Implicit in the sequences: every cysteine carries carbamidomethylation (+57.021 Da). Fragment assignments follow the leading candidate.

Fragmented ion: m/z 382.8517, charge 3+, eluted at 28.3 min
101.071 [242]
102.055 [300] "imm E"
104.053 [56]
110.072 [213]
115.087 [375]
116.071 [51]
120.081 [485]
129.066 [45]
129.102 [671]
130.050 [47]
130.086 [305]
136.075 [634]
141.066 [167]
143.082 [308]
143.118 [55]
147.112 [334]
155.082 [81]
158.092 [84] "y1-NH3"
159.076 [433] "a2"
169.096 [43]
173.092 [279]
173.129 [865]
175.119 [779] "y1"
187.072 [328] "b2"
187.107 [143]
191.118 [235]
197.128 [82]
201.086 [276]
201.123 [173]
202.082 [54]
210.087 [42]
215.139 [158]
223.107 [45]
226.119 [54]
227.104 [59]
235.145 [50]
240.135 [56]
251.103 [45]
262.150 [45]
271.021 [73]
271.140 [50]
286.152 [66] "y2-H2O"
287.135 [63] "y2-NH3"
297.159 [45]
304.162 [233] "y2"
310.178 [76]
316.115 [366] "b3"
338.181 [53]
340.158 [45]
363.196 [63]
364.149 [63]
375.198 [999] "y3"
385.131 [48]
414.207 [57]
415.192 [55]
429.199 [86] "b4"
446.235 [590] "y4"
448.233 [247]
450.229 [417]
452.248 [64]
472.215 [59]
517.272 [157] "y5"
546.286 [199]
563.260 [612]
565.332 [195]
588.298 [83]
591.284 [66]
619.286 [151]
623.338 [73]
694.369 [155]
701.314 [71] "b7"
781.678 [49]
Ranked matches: {"DAELSNAAAER": 0.99}
Modifications: none; Elemental formula: C45H75N15O20; Calculated monoisotopic mass: 1145.5313 Da; Bond coverage: 8 of 10; Neutral mass: 1145.533 Da; Stretches of unproven order: D1-A2, S5-N6

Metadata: enzyme=trypsin. Instrument = Q Exactive HF; fragmentation = HCD.